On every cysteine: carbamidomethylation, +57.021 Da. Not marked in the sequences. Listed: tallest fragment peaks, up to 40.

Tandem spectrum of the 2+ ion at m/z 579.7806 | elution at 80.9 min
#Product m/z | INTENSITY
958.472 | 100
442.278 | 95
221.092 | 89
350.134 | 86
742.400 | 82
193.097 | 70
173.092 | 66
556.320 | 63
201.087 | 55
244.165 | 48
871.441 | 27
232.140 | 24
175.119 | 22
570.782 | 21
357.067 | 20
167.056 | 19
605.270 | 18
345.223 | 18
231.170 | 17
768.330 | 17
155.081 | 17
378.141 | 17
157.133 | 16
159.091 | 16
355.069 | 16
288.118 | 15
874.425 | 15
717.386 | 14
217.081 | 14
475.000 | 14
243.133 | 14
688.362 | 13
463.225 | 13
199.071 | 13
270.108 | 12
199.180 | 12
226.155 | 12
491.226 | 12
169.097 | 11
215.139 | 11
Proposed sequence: AESEWNPIGR (almost certain)
Elemental formula: C50H75N15O17 | Bond coverage: 8 of 9 | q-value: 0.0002 | Organism: Aquifex aeolicus | Observed mass: 1157.547 Da | Order not shown by the fragments: A1-E2
Matched peaks:
y8 958.472
y4 442.278
y6 742.400
a2 173.092
y5 556.320
b2 201.087
y7 871.441
y2 232.140
y1 175.119
y3 345.223
immonium W 159.091
b3 288.118
internal-ES 217.081
internal-ES-H2O 199.071
b3-H2O 270.108

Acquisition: The sample material stems from Aquifex aeolicus. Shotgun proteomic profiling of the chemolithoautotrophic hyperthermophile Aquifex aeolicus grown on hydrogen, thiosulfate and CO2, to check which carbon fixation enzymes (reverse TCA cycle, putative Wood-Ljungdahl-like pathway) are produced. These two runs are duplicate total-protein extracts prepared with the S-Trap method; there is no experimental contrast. Experimental condition: strain: VF5; material: cells; medium: SME mineral medium with thiosulfate under H2/CO2; time: late exponential phase; extract: total protein extract (5% SDS), S-Trap digestion. Peptides were generated by digestion with trypsin. MS instrument: Q Exactive | fragmentation: HCD.